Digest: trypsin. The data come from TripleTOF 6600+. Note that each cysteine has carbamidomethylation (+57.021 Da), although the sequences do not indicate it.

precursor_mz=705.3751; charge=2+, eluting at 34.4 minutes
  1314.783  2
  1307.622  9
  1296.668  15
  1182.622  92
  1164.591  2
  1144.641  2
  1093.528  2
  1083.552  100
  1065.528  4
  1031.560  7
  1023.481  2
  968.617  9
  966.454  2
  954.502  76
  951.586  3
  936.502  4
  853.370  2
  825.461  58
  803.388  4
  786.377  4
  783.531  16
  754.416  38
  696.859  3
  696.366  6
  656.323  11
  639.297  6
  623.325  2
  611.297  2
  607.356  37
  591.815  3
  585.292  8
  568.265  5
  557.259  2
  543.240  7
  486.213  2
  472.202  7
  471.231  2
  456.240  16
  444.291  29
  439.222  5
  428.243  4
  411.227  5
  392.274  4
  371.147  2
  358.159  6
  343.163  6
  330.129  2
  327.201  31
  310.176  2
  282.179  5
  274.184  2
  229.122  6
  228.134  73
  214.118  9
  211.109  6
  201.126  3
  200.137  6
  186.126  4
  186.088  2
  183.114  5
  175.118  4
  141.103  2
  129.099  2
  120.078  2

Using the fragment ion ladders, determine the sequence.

The precursor m/z of 705.3751 at charge 2+ translates to a neutral mass of 1408.736 Da.

y series, read from the C-terminus, beginning at water plus a proton (19.018):
y1 175.118: +156.100 = R
y2 274.184: +99.066 = V
y4 444.291: +170.107 = a gap that could be A + V, or G + L/I
y5 607.356: +163.065 = Y
y6 754.416: +147.060 = F
y7 825.461: +71.045 = A
y8 954.502: +129.041 = E
y9 1083.552: +129.050 = E
y10 1182.622: +99.070 = V
y11 1296.668: +114.046 = N
What remains between the final y ion and the whole peptide (MH+)? 113.07 = L/I

Beginning at a proton (1.007), read the b ions from the N-terminus:
b2 228.134: +227.127 = a gap that could be A + R, or L/I + N, or Q + V
b3 327.201: +99.067 = V
b4 456.240: +129.039 = E
b5 585.292: +129.052 = E
b6 656.323: +71.031 = A
b7 803.388: +147.065 = F
b8 966.454: +163.066 = Y
b9 1023.481: +57.027 = G
Spacing between the final b ion and MH+ minus water: 368.25 = a gap of unknown composition

The complement of y 274.184 lies 113.09 from b 1023.481: L/I

For the matched peptide, INVEEAFYGLVR, the calculated mass is 1408.735 Da. Caveat: nothing in these steps tells L from I.

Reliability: near certain, 99%
Labelled peaks: 175.118: y1 | 274.184: y2 | 444.291: y4 | 607.356: y5 | 754.416: y6 | 825.461: y7 | 954.502: y8 | 1083.552: y9 | 1182.622: y10 | 591.815: y10++ | 1296.668: y11 | 228.134: b2 | 327.201: b3 | 456.240: b4 | 585.292: b5 | 656.323: b6 | 803.388: b7 | 966.454: b8 | 1023.481: b9 | 936.502: y8-H2O | 1065.528: y9-H2O | 1164.591: y10-H2O | 211.109: b2-NH3 | 310.176: b3-NH3 | 439.222: b4-NH3 | 568.265: b5-NH3 | 639.297: b6-NH3 | 786.377: b7-NH3 | 200.137: a2 | 696.366: precursor-H2O++ | 696.859: precursor-NH3++ | 214.118: int NV | 330.129: int EEA | 343.163: int NVE | 358.159: int VEE | 472.202: int NVEE | 120.078: Imm-F